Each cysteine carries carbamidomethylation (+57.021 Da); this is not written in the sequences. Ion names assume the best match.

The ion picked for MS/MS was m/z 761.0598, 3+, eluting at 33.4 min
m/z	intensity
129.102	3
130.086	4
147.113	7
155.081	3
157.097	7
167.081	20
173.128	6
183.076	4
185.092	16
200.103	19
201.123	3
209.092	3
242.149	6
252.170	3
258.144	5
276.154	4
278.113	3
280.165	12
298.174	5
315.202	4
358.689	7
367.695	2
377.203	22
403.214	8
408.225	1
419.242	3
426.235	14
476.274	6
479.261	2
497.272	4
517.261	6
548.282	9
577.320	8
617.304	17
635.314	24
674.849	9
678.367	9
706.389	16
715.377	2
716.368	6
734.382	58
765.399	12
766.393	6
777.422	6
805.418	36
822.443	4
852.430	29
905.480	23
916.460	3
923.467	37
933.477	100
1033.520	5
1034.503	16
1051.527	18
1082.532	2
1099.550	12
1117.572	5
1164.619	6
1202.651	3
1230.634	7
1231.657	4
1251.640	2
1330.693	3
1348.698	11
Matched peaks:
147.113 → y1 +K
276.154 → y2 +E
377.203 → y3 +T
476.274 → y4 +V
577.320 → y5 +T
678.367 → y6 +T
765.399 → y7 +S
852.430 → y8 +S
923.467 → y9 +A
1051.527 → y10 +Q
1164.619 → y11 +I
1251.640 → y12 +S
1348.698 → y13 +P
674.849 → y13(2+)
419.242 → b3 +RVY
548.282 → b4 +E
635.314 → b5 +S
734.382 → b6 +V
367.695 → b6(2+)
805.418 → b7 +A
403.214 → b7(2+)
933.477 → b8 +Q
1117.572 → b10 +PS
715.377 → b13(2+) +IQA
129.102 → y1-18
130.086 → y1-17
258.144 → y2-18
1033.520 → y10-18
1034.503 → y10-17
517.261 → y10-18(2+)
1330.693 → y13-18
617.304 → b5-18
716.368 → b6-18
358.689 → b6-18(2+)
916.460 → b8-17
1099.550 → b10-18
706.389 → a6
777.422 → a7
905.480 → a8
157.097 → PS-28 internal
167.081 → PS-18 internal
173.128 → SI-28 internal
185.092 → PS internal
200.103 → AQ internal
201.123 → SI internal
242.149 → IQ internal
280.165 → PSI-18 internal
298.174 → PSI internal
426.235 → QPSI internal
497.272 → PSIQA internal
Suggested sequence: RVYESVAQPSIQASSTTVTEK
Conf.: 99%
Other possibilities: none in contention
Modified residues: none
Explained intensity: 93%
Backbone bonds with an ion: 18 of 20
Protein's organism: Homo sapiens

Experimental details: The sample was sourced from Homo sapiens. Note that fragmentation was by HCD.